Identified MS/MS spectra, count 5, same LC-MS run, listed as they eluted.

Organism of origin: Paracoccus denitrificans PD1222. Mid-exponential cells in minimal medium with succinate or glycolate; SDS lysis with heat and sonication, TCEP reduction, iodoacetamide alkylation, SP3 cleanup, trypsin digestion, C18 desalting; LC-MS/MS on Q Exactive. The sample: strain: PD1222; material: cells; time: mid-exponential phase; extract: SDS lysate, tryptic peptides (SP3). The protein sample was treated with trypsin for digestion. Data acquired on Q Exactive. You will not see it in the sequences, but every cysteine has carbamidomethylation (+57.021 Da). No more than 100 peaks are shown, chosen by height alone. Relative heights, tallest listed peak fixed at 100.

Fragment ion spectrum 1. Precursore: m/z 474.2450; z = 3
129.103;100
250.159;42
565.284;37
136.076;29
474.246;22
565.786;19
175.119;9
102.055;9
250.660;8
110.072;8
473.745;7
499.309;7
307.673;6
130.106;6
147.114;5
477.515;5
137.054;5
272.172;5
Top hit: YKGSEIEDARPR
Probability: 0.90
Fragment assignments: 250.159 [y4 2+] | 565.284 [y10 2+] | 136.076 [immonium Y] | 474.246 [p 3+] | 565.786 [y10 2+ M+1] | 175.119 [y1] | 102.055 [immonium E] | 250.660 [y4 2+ M+1] | 499.309 [y4] | 307.673 [y5 2+] | 272.172 [y2]

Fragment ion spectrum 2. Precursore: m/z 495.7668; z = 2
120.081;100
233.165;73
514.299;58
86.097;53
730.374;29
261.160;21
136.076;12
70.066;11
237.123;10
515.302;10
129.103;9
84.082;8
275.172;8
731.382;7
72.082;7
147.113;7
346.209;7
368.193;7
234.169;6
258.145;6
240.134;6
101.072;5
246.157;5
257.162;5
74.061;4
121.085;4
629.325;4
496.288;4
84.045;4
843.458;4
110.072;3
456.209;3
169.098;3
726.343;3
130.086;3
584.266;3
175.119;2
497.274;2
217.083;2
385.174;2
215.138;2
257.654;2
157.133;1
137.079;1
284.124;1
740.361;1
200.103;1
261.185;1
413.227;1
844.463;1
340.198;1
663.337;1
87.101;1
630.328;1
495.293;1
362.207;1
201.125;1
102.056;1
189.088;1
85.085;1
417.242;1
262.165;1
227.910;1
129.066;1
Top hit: FLTDPAAQK
Probability: 0.99
Fragment assignments: 120.081 [immonium F] | 233.165 [a2] | 514.299 [y5] | 86.097 [immonium L/I] | 730.374 [y7] | 261.160 [b2] | 70.066 [immonium P] | 515.302 [y5 M+1] | 129.103 [y1-H2O] | 84.082 [immonium K-NH3] | 275.172 [y2] | 731.382 [y7 M+1] | 147.113 [y1] | 346.209 [y3] | 368.193 [internal PAAQ] | 234.169 [a2 M+1] | 258.145 [y2-NH3] | 240.134 [internal PAA] | 101.072 [immonium Q] | 257.162 [y2-H2O] | 74.061 [immonium T] | 121.085 [immonium F M+1] | 629.325 [y6] | 84.045 [immonium Q-NH3] | 843.458 [y8] | 169.098 [internal PA] | 130.086 [y1-NH3] | 217.083 [internal TD] | 385.174 [internal TDPA] | 215.138 [internal LT] | 257.654 [y5 2+] | 284.124 [internal DPA] | 200.103 [internal AQ] | 413.227 [y8-H2O 2+] | 844.463 [y8 M+1] | 87.101 [immonium L/I M+1] | 630.328 [y6 M+1] | 362.207 [b3] | 189.088 [internal TD-CO] | 85.085 [immonium K-NH3 M+1] | 417.242 [y4] | 262.165 [b2 M+1]

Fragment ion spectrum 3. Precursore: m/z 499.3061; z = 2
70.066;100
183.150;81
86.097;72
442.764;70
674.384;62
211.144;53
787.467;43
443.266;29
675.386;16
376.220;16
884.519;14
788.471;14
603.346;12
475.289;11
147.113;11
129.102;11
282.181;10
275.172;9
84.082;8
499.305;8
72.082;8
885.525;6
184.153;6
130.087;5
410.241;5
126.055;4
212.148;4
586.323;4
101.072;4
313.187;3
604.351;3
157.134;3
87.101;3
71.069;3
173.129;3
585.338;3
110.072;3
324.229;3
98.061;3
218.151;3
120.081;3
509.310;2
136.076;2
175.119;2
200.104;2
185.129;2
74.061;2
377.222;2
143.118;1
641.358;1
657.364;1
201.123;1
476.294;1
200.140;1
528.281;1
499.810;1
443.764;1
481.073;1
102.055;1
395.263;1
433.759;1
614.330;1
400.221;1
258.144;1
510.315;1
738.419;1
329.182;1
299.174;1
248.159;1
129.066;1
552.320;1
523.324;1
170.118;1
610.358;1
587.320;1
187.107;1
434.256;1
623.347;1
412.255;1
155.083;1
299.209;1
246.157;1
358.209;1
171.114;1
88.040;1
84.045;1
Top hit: LPLAQVTGAK
Probability: 0.99
Fragment assignments: 70.066 [immonium P] | 183.150 [a2] | 86.097 [immonium L/I] | 442.764 [y9 2+] | 674.384 [y7] | 211.144 [b2] | 787.467 [y8] | 443.266 [y9 2+ M+1] | 675.386 [y7 M+1] | 376.220 [y4] | 884.519 [y9] | 788.471 [y8 M+1] | 603.346 [y6] | 475.289 [y5] | 147.113 [y1] | 129.102 [y1-H2O] | 282.181 [internal PLA] | 275.172 [y3] | 84.082 [immonium K-NH3] | 499.305 [p 2+] | 72.082 [immonium V] | 885.525 [y9 M+1] | 184.153 [a2 M+1] | 130.087 [y1-NH3] | 410.241 [internal PLAQ] | 212.148 [b2 M+1] | 586.323 [y6-NH3] | 101.072 [immonium Q] | 313.187 [internal LAQ] | 604.351 [y6 M+1] | 157.134 [internal LA-CO] | 87.101 [immonium L/I M+1] | 71.069 [immonium P M+1] | 585.338 [y6-H2O] | 324.229 [b3] | 218.151 [y2] | 509.310 [internal PLAQV] | 200.104 [internal AQ] | 185.129 [internal LA] | 74.061 [immonium T] | 377.222 [y4 M+1] | 657.364 [y7-NH3] | 201.123 [y2-NH3] | 476.294 [y5 M+1] | 200.140 [y2-H2O] | 499.810 [p 2+ M+1] | 443.764 [y9 2+ M+2] | 395.263 [b4] | 433.759 [y9-H2O 2+] | 400.221 [internal AQVT] | 258.144 [y3-NH3] | 510.315 [internal PLAQV M+1] | 329.182 [y7-NH3 2+] | 299.174 [internal AQV] | 129.066 [internal GA] | 523.324 [b5] | 610.358 [internal PLAQVT] | 412.255 [internal LAQV] | 358.209 [y4-H2O] | 84.045 [immonium Q-NH3]

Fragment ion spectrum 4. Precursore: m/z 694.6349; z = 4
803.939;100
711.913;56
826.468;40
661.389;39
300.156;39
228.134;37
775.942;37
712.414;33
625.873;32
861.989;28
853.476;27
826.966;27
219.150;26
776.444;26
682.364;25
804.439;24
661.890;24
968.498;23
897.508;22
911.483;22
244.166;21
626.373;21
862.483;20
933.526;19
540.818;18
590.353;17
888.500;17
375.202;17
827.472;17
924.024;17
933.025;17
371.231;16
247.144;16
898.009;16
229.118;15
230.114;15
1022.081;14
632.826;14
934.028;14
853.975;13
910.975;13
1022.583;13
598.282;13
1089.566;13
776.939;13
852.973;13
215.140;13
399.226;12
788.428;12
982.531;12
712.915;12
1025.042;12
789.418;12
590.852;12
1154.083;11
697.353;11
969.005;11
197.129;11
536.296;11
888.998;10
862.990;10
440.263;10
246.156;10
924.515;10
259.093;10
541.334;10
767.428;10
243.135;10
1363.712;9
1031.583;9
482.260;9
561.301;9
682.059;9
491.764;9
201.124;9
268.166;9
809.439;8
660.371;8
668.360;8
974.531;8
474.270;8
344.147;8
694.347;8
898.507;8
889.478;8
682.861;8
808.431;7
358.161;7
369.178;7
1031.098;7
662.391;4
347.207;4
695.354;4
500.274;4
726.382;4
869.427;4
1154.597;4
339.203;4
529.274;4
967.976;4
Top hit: IADVTGASPVAAATQTAAVAAIAGTRPPAR
Probability: 0.99
Fragment assignments: 711.913 [y15 2+] | 826.468 [y17 2+] | 661.389 [y14 2+] | 300.156 [b3] | 775.942 [y16 2+] | 712.414 [y15 2+ M+1] | 625.873 [y13 2+] | 861.989 [y18 2+] | 853.476 [y18-NH3 2+] | 826.966 [y17 2+ M+1] | 776.444 [y16 2+ M+1] | 661.890 [y14 2+ M+1] | 897.508 [y19 2+] | 911.483 [b10] | 626.373 [y13 2+ M+1] | 862.483 [y18 2+ M+1] | 933.526 [y20 2+ M+1] | 540.818 [y11 2+] | 590.353 [y12 2+] | 888.500 [y19-H2O 2+] | 827.472 [y17 2+ M+2] | 924.024 [y20-H2O 2+] | 933.025 [y20 2+] | 371.231 [a4] | 898.009 [y19 2+ M+1] | 230.114 [internal TQ] | 1022.081 [y22-H2O 2+] | 934.028 [y20 2+ M+2] | 853.975 [y18-NH3 2+ M+1] | 1022.583 [y22-H2O 2+ M+1] | 776.939 [y16 2+ M+2] | 852.973 [y18-H2O 2+] | 399.226 [b4] | 982.531 [b11] | 712.915 [y15 2+ M+2] | 590.852 [y12 2+ M+1] | 697.353 [b8-H2O] | 197.129 [internal PV] | 888.998 [y19-H2O 2+ M+1] | 862.990 [y18 2+ M+2] | 440.263 [y4] | 246.156 [y2] | 767.428 [y16-NH3 2+] | 482.260 [b5-H2O] | 201.124 [internal VT] | 268.166 [internal PVA] | 898.507 [y19 2+ M+2] | 1031.098 [y22 2+] | 662.391 [y14 2+ M+2] | 500.274 [b5] | 339.203 [internal PVAA]

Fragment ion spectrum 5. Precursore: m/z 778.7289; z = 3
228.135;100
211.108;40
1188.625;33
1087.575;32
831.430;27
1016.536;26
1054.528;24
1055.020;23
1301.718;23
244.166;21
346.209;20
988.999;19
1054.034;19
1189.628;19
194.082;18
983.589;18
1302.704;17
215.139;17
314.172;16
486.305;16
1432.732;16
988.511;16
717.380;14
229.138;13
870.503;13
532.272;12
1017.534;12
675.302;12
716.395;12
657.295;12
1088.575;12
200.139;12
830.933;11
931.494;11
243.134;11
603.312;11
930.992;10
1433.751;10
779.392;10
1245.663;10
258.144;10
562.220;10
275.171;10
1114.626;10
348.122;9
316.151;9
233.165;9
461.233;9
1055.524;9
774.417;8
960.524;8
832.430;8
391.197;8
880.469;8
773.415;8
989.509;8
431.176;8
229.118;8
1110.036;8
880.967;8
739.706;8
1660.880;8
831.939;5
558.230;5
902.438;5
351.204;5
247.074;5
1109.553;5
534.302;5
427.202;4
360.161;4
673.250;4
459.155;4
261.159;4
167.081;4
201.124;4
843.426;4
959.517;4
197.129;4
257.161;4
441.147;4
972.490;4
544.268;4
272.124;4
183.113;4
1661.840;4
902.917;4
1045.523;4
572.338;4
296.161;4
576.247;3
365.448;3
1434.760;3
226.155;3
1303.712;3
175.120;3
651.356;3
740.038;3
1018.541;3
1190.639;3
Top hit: VQMDTVDLMLTAGKDLAADAQK
Probability: 0.99
Fragment assignments: 228.135 [b2] | 211.108 [b2-NH3] | 1188.625 [y12] | 1087.575 [y11] | 831.430 [y8] | 1016.536 [y10] | 1054.528 [y20 2+ M+1] | 1055.020 [y20 2+ M+2] | 1301.718 [y13] | 346.209 [y3] | 1054.034 [y20 2+] | 1189.628 [y12 M+1] | 215.139 [internal LT] | 1432.732 [y14] | 988.511 [y19 2+] | 229.138 [b2 M+1] | 532.272 [y5] | 1017.534 [y10 M+1] | 716.395 [y7] | 657.295 [b6-NH3] | 1088.575 [y11 M+1] | 200.139 [a2] | 830.933 [y16 2+] | 931.494 [y18 2+ M+1] | 603.312 [y6] | 930.992 [y18 2+] | 258.144 [y2-NH3] | 275.171 [y2] | 348.122 [internal MDT] | 316.151 [internal DTV] | 461.233 [y4] | 1055.524 [y20 2+ M+3] | 832.430 [y8 M+1] | 880.469 [y17 2+] | 773.415 [y15 2+] | 431.176 [internal DTVD] | 229.118 [internal DL] | 880.967 [y17 2+ M+1] | 1660.880 [y16] | 558.230 [b5-NH3] | 902.438 [b8] | 247.074 [internal MD] | 1109.553 [y21-NH3 2+] | 360.161 [internal DLM] | 201.124 [internal TV] | 959.517 [y9] | 197.129 [internal LT-H2O] | 257.161 [y2-H2O] | 183.113 [internal TV-H2O] | 1045.523 [y20-NH3 2+] | 651.356 [y13 2+] | 1018.541 [y10 M+2] | 1190.639 [y12 M+2]